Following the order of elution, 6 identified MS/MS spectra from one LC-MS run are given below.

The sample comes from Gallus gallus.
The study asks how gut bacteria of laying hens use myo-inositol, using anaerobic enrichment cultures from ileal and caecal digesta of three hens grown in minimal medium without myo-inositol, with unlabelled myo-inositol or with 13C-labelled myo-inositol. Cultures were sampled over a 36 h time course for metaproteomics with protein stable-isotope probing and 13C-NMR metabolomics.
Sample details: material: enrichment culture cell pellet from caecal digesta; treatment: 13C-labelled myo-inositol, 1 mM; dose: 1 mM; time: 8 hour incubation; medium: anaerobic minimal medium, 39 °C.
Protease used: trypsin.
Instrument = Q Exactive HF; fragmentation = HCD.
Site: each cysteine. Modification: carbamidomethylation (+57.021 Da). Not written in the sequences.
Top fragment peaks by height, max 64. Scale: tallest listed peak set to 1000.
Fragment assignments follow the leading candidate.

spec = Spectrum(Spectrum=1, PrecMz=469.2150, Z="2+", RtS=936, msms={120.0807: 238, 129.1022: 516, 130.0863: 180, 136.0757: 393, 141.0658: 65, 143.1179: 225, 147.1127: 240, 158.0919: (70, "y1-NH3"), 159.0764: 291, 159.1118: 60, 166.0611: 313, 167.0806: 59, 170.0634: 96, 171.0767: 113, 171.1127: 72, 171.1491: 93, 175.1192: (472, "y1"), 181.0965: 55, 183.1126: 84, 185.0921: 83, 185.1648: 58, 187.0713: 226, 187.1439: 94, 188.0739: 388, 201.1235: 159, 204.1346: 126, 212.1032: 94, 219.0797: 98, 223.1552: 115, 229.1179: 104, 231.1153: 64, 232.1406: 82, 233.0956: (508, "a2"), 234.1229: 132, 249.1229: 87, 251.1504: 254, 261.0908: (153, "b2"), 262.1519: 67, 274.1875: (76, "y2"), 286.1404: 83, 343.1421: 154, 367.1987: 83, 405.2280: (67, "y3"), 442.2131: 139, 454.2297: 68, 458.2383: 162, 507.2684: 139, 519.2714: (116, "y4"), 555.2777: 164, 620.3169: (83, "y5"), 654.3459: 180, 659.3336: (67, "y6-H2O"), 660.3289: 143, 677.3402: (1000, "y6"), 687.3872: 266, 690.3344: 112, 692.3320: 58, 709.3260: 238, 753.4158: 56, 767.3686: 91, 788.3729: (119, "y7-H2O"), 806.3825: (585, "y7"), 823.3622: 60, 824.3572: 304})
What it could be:
#1 MEGTNMVR (confidence 99%)
Modifications: none | Formula: C36H64N12O13S2 | Precursor error: -0.3 ppm | Order not shown by the fragments: none

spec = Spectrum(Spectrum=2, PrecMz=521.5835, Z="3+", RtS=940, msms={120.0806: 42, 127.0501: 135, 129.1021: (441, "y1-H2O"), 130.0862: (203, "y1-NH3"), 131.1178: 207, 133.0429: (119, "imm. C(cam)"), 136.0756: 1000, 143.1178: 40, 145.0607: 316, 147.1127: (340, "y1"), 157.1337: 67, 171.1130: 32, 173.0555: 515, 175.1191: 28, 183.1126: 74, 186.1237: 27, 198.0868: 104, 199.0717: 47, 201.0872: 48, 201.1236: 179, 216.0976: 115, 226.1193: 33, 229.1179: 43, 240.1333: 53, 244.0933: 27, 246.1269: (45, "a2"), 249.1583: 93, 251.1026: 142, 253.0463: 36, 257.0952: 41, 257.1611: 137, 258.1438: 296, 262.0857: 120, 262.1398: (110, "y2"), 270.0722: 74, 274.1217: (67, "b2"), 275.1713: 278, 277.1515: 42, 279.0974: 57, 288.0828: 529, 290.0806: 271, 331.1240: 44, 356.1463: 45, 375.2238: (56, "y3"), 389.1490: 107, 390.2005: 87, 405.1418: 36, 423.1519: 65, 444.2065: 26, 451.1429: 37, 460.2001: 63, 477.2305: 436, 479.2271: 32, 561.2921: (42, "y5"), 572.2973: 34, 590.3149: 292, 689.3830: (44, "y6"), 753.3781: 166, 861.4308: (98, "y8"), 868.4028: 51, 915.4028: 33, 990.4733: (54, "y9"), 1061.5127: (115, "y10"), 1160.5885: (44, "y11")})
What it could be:
#1 ICEVAEGDKADIDK (confidence 90%)
Modifications: only the fixed ones | Formula: C64H107N17O26S | Precursor error: -0.5 ppm | Source protein: Aldehyde dehydrogenase 1A1 (ALDH1A1, P27463) | Order not shown by the fragments: I1-C2, G7-D8, A10-D11
Probably co-isolated: DGDYLSDQK, charge 2, m/z 520.73; its peaks: 173.0555: b2 | 275.1713: y2 | 288.0828: b3 | 390.2005: y3 | 451.1429: b4 | 477.2305: y4 | 590.3149: y5 | 753.3781: y6 | 868.4028: y7

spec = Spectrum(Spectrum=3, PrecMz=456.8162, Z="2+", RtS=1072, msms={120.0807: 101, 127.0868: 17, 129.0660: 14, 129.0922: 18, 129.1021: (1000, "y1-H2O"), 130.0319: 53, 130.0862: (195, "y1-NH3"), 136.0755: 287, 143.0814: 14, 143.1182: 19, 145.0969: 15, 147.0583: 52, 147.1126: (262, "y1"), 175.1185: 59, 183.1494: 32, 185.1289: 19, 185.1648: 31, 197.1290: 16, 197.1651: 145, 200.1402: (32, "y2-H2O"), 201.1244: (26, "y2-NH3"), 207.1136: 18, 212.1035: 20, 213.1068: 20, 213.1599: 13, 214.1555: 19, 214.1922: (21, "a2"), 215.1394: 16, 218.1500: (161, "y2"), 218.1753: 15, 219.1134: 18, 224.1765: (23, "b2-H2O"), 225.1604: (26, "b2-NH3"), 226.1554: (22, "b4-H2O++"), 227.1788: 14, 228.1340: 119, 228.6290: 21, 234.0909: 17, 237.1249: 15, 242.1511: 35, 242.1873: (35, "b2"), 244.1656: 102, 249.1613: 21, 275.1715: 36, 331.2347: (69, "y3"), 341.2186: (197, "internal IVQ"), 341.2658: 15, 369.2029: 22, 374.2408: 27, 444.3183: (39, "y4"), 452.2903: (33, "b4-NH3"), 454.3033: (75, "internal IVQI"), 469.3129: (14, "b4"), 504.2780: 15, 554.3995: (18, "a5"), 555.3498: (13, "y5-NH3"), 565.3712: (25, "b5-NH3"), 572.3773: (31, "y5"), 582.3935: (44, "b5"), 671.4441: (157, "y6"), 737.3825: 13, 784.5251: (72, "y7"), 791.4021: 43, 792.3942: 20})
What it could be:
#1 KIVQIIAK (confidence 99%)
Modifications: none | Formula: C43H81N11O10 | Precursor error: +1.2 ppm | Source protein: CUB and zona pellucida like domains 1 (CUZD1, A0A8V0X6T3) | Order not shown by the fragments: none

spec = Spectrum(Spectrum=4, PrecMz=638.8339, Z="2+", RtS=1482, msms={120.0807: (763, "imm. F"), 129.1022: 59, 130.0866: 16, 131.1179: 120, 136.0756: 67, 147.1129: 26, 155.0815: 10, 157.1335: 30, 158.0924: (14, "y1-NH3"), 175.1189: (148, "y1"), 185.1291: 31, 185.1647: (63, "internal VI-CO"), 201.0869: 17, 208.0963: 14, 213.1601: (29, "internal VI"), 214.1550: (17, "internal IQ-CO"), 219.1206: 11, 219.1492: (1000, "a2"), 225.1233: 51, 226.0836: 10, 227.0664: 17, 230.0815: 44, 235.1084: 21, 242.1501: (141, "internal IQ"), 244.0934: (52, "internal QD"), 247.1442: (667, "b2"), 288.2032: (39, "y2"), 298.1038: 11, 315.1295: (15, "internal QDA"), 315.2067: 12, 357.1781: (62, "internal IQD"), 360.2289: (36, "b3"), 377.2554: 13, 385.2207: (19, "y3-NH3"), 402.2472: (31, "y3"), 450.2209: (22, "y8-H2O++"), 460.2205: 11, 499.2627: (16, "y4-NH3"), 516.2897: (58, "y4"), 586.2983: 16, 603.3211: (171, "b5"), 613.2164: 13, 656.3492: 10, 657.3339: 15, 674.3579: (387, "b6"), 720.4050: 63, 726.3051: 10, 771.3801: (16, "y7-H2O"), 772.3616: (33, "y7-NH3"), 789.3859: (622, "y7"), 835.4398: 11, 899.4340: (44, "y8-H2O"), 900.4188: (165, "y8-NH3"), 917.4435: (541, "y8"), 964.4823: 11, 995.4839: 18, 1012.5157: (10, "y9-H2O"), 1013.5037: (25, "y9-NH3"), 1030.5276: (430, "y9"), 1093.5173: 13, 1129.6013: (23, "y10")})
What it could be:
#1 FVIQDASNNIR (confidence 99%)
Modifications: none | Formula: C55H89N17O18 | Precursor error: -3.1 ppm | Source protein: Fibrinogen C-terminal domain-containing protein (LOC112530086, A0A8V1AME9) | Order not shown by the fragments: none

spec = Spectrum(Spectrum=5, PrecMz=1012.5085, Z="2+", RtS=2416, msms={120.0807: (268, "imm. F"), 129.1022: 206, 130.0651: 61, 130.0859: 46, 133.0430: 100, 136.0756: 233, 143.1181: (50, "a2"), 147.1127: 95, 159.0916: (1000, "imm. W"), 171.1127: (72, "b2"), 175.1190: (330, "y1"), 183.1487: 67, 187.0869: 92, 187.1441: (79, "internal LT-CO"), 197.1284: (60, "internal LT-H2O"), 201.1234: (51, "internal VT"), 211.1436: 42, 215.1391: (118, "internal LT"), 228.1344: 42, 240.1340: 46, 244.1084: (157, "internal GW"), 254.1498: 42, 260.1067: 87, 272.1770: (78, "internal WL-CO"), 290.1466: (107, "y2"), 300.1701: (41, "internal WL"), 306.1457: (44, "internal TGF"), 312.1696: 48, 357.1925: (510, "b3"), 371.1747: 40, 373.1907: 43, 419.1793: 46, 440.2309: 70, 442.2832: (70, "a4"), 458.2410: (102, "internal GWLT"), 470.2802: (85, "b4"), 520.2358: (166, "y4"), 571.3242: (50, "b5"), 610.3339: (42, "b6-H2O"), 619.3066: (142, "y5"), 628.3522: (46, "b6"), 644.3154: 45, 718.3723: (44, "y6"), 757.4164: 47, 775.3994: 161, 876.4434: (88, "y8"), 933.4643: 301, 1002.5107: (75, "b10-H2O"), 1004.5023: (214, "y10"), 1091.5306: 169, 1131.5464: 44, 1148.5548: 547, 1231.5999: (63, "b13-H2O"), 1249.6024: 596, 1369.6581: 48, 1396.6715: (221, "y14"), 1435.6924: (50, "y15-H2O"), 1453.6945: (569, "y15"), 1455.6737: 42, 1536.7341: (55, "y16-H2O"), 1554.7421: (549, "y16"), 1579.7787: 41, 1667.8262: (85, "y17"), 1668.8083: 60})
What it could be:
#1 LGWLTGFTGSAGTGVVTEDR (confidence 99%)
Modifications: none | Formula: C89H138N24O30 | Precursor error: +0.7 ppm | Source protein: Xaa-Pro aminopeptidase 2 (XPNPEP2, A0A8V0YRT8) | Order not shown by the fragments: L1-G2, F7-S10, A11-G12, T13-G14, T17-E18

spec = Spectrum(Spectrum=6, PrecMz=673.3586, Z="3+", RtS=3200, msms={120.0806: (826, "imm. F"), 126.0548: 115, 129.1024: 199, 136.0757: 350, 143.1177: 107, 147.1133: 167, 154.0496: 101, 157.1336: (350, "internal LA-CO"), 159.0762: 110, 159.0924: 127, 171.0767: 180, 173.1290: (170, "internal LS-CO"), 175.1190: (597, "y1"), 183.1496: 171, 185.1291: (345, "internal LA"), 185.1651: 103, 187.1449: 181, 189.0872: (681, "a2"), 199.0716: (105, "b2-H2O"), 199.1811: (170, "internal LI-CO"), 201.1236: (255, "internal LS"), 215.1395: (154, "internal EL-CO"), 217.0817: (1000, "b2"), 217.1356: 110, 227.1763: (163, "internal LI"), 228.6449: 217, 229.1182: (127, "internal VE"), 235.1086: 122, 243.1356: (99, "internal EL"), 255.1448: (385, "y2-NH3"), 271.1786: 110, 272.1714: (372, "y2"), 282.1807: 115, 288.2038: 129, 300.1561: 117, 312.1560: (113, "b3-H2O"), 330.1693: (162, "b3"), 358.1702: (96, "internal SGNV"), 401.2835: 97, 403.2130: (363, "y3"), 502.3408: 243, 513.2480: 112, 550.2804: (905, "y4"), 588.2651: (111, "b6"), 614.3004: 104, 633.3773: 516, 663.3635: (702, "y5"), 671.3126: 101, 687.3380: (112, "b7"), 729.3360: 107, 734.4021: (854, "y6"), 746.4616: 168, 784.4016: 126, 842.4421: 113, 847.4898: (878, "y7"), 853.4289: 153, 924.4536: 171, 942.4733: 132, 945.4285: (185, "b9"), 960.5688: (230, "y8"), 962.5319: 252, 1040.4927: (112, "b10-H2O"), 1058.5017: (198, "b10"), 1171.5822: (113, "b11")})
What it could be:
#1 SELSGNVEELILALFMPR (confidence 99%)
Modifications: none | Formula: C90H148N22O28S | Precursor error: -0.7 ppm | Source protein: Annexin (ANXA7, A0A8V0ZHE1) | Order not shown by the fragments: S1-E2, S4-N6